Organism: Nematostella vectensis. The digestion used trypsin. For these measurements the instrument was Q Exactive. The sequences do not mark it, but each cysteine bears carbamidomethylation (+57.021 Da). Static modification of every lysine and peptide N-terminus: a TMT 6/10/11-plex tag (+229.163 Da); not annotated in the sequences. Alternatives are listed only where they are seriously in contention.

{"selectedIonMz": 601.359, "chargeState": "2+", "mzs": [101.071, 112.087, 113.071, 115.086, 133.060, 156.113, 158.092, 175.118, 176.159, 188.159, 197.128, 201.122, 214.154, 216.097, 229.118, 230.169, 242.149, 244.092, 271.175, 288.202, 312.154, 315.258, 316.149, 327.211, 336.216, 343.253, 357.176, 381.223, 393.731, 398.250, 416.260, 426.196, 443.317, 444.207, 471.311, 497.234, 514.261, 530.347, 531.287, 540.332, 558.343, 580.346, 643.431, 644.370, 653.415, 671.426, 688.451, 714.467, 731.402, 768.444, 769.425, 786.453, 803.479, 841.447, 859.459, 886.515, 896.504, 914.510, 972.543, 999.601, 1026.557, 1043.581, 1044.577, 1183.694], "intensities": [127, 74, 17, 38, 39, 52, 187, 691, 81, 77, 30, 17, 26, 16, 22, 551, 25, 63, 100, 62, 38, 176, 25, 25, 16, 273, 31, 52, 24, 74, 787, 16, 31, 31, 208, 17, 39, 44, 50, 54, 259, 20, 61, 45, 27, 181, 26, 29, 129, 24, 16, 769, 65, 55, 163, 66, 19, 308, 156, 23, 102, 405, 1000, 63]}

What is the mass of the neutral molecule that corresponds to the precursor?
1200.703 Da, which is the difference m/z − 1.00728 multiplied by 2.

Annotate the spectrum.
175.12 [y1 +R] | 288.20 [y2 +L] | 416.26 [y3 +Q] | 531.29 [y4 +D] | 644.37 [y5 +L] | 731.40 [y6 +S] | 859.46 [y7 +Q] | 343.25 [b1 +L] | 471.31 [b2 +Q] | 558.34 [b3 +S] | 671.43 [b4 +L] | 786.45 [b5 +D] | 914.51 [b6 +Q] | 158.09 [y1-NH3] | 271.18 [y2-NH3] | 398.25 [y3-H2O] | 514.26 [y4-NH3] | 841.45 [y7-H2O] | 540.33 [b3-H2O] | 653.42 [b4-H2O] | 768.44 [b5-H2O] | 769.43 [b5-NH3] | 896.50 [b6-H2O] | 315.26 [a1] | 443.32 [a2] | 530.35 [a3] | 643.43 [a4] | 886.52 [a6] | 201.12 [internal-SL] | 214.15 [internal-QL-CO] | 216.10 [internal-QS] | 229.12 [internal-LD] | 242.15 [internal-QL] | 244.09 [internal-DQ] | 316.15 [internal-SLD] | 357.18 [internal-LDQ] | 444.21 [internal-QSLD] | 101.07 [imm. Q] | 112.09 [imm. R-NH3] | 230.17 [whole tag]

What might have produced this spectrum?
LQSLDQLR (firm)

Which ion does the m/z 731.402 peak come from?
m/z: 731.402 | Ion: y6 | Description: the last 6 residues (SLDQLR), charge 1+

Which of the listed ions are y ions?
y1, y2, y3, y4, y5, y6 and y7.